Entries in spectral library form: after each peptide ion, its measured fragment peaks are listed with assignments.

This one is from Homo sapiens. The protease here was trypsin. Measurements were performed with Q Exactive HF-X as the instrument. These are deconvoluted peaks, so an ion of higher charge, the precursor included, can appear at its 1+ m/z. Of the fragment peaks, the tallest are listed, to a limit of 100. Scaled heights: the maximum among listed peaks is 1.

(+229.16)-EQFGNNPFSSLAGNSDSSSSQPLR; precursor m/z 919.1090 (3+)
101.071: 0.040 "imm(Q)" / 110.071: 0.056 / 116.071: 0.044 / 120.081: 0.215 "imm(F)" / 157.061: 0.073 "internal-SS-H2O"
158.093: 0.065 "y1-NH3" / 167.082: 0.036 / 172.072: 0.097 "internal-GN" / 173.129: 0.096 "internal-SL-CO" / 175.072: 0.050 "internal-SS"
175.119: 0.588 "y1" / 183.150: 0.109 "internal-PL-CO" / 184.072: 0.041 "internal-NS-H2O" / 185.129: 0.037 "internal-LA" / 201.124: 0.074 "internal-SL"
202.083: 0.075 "internal-NS" / 203.067: 0.037 "internal-SD" / 211.145: 0.102 "internal-PL" / 212.067: 0.052 / 217.134: 0.705 "internal-PF-CO"
228.171: 0.044 / 229.094: 0.073 "internal-NN" / 230.171: 0.317 "whole tag" / 235.108: 0.039 "internal-FS" / 243.109: 0.041 "internal-AGN"
245.129: 0.289 "internal-PF" / 259.106: 0.061 "internal-GNS" / 269.089: 0.165 / 270.146: 0.080 / 271.177: 0.066 "y2-NH3"
286.115: 0.055 "internal-GNN" / 297.125: 0.066 / 314.151: 0.466 "internal-PFS-H2O" / 325.224: 0.047 / 331.219: 0.053 "a1"
332.161: 0.213 "internal-PFS" / 359.214: 0.227 "b1" / 367.246: 0.038 "y3-H2O" / 368.230: 0.422 "y3-NH3" / 376.277: 0.044
383.172: 0.327 / 385.257: 1.000 "y3" / 401.183: 0.144 / 416.157: 0.053 / 451.223: 0.045
459.277: 0.047 "a2" / 487.272: 0.541 "b2" / 496.289: 0.048 "y4-NH3" / 513.315: 0.118 "y4" / 600.347: 0.155 "y5"
606.346: 0.101 "a3" / 634.341: 0.438 "b3" / 687.380: 0.183 "y6" / 691.363: 0.349 "b4" / 708.390: 0.050
760.385: 0.053 / 774.413: 0.184 "y7" / 777.412: 0.095 "a5" / 804.423: 0.127 / 805.406: 0.688 "b5"
822.433: 0.072 / 843.433: 0.053 "y8-H2O" / 856.416: 0.089 / 858.435: 0.038 / 861.445: 0.671 "y8"
874.428: 0.417 / 891.454: 0.315 / 902.422: 0.661 "b6-NH3" / 958.454: 0.053 "y9-H2O" / 971.481: 0.111
976.472: 0.248 "y9" / 999.476: 0.114 "b7-NH3" / 1016.502: 0.445 "b7" / 1063.504: 0.262 "y10" / 1101.523: 0.112
1118.550: 0.483 / 1135.577: 0.130 "a8" / 1146.544: 0.204 "b8-NH3" / 1160.524: 0.062 "y11-NH3" / 1163.571: 0.146 "b8"
1177.548: 0.192 "y11" / 1198.539: 0.075 / 1215.557: 0.051 / 1215.566: 0.216 / 1217.545: 0.161 "y12-NH3"
1232.590: 0.037 "b9-H2O" / 1233.582: 0.054 "b9-NH3" / 1234.568: 0.824 "y12" / 1250.603: 0.085 "b9" / 1284.588: 0.193
1288.582: 0.142 "y13-NH3" / 1301.607: 0.069 / 1305.605: 0.673 "y13" / 1319.622: 0.183 "b10-H2O" / 1337.635: 0.059 "b10"
1418.688: 0.075 "y14" / 1488.698: 0.037 "y15-NH3" / 1505.721: 0.093 "y15" / 1575.729: 0.044 "y16-NH3" / 1592.754: 0.100 "y16"
Assignment confidence: 0.99

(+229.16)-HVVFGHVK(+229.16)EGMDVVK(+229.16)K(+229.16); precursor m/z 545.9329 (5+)
102.055: 0.067 "imm(E)" / 110.072: 0.922 "imm(H)" / 120.081: 0.508 "imm(F)" / 136.076: 0.124 / 156.124: 0.049
158.093: 0.042 / 158.137: 0.044 / 166.061: 0.045 / 167.093: 0.124 / 173.150: 0.087
175.119: 0.252 / 175.157: 0.039 / 176.160: 0.062 / 184.119: 0.049 "b1²⁺" / 188.160: 0.045
195.088: 0.091 / 207.125: 0.055 / 209.140: 0.070 / 230.171: 1.000 "whole tag" / 233.653: 0.056 "b2²⁺"
235.119: 0.088 / 237.135: 0.045 / 248.181: 0.105 / 288.204: 0.043 / 312.178: 0.040
330.271: 0.053 / 339.235: 0.068 "a1" / 342.157: 0.070 "internal-FGH" / 343.255: 0.048 / 367.230: 0.659 "b1"
376.277: 0.320 "y1" / 386.259: 0.096 / 425.263: 0.082 / 433.298: 0.628 / 438.304: 0.058 "a2"
466.299: 0.498 "b2" / 475.790: 0.061 / 487.308: 0.067 / 537.372: 0.161 "a3" / 554.305: 0.140
565.367: 0.291 "b3" / 570.358: 0.561 / 580.342: 0.140 / 649.399: 0.040 / 653.370: 0.054
656.401: 0.057 / 667.410: 0.234 / 712.436: 0.081 "b4" / 759.462: 0.057 / 769.458: 0.235 "b5"
803.505: 0.126 / 832.602: 0.076 "y3" / 878.521: 0.190 "a6" / 906.515: 0.106 "b6" / 931.670: 0.274 "y4"
951.576: 0.083 / 1019.667: 0.056 / 1023.586: 0.050 / 1046.699: 0.111 "y5" / 1050.637: 0.110
1078.632: 0.743 / 1090.627: 0.523 / 1160.673: 0.075 / 1163.722: 0.068 / 1177.740: 0.068 "y6"
1191.717: 0.514 / 1234.761: 0.138 "y7" / 1284.763: 0.046 / 1338.785: 0.223 / 1362.840: 0.062 "b8"
1363.805: 0.127 "y8" / 1380.845: 0.072 / 1407.807: 0.158 / 1415.834: 0.048 / 1423.890: 0.055
1425.812: 0.136 / 1450.884: 0.165 / 1477.820: 0.058 / 1480.936: 0.056 / 1494.838: 0.129
1513.849: 0.067 / 1564.941: 0.215 / 1571.962: 0.132 / 1635.052: 0.185 / 1663.006: 0.182
1674.896: 0.045 / 1721.063: 0.633 "y9" / 1794.972: 0.097 "b12" / 1802.062: 0.046 / 1820.132: 0.427 "y10"
1831.025: 0.592 / 1932.072: 0.121 / 1957.192: 0.158 "y11" / 1960.065: 0.212 / 2004.151: 0.074
2014.212: 0.282 "y12" / 2025.123: 0.050 / 2052.214: 0.068 / 2161.284: 0.249 "y13" / 2181.506: 0.213
Assignment confidence: 0.99

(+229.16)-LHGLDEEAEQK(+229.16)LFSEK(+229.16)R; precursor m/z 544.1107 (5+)
102.055: 0.020 "imm(E)" / 110.071: 0.108 "imm(H)" / 120.081: 0.015 "imm(F)" / 143.118: 0.033 "internal-GL-CO" / 171.113: 0.011 "internal-GL"
173.150: 0.014 / 175.119: 0.036 "y1" / 176.160: 0.010 / 188.160: 0.010 / 217.083: 0.015 "internal-SE"
226.663: 0.133 / 230.171: 0.209 "whole tag" / 240.661: 0.169 "b2²⁺" / 245.078: 0.020 "internal-DE" / 276.168: 0.012
315.260: 0.047 "a1" / 343.255: 0.118 "b1" / 365.240: 0.011 / 376.277: 0.040 / 393.234: 0.019
452.320: 0.013 "a2" / 480.315: 0.043 "b2" / 480.355: 0.031 / 509.341: 0.044 "a3" / 532.378: 0.048 "y2"
537.336: 0.214 "b3" / 622.425: 0.058 "a4" / 650.421: 0.019 "b4" / 671.326: 0.055 / 765.448: 0.124 "b5"
803.581: 0.015 / 846.620: 0.012 / 894.490: 0.023 "b6" / 960.707: 0.061 / 1008.607: 0.014 "y6"
1023.534: 0.017 "b7" / 1074.732: 0.014 / 1238.798: 0.038 / 1254.753: 0.012 / 1273.767: 0.014
1301.936: 0.031 / 1316.773: 0.026 / 1320.791: 0.021 / 1322.788: 0.015 / 1338.806: 0.011
1365.864: 0.018 "y7" / 1401.864: 0.039 / 1455.878: 0.030 / 1473.900: 0.268 / 1475.907: 0.229 "y8-H2O"
1494.927: 0.027 / 1538.886: 0.038 / 1622.967: 0.034 "y9" / 1631.026: 1.000 / 1665.922: 0.016
1668.934: 0.014 / 1694.005: 0.120 "y10" / 1779.965: 0.011 / 1795.972: 0.031 / 1805.036: 0.017 "y11-H2O"
1823.049: 0.077 "y11" / 1911.998: 0.059 / 1934.081: 0.050 "y12-H2O" / 1952.090: 0.089 "y12" / 2049.102: 0.023 "y13-H2O"
2067.117: 0.147 "y13" / 2082.105: 0.010 / 2180.203: 0.014 "y14" / 2237.225: 0.027 "y15"
Assignment confidence: 0.99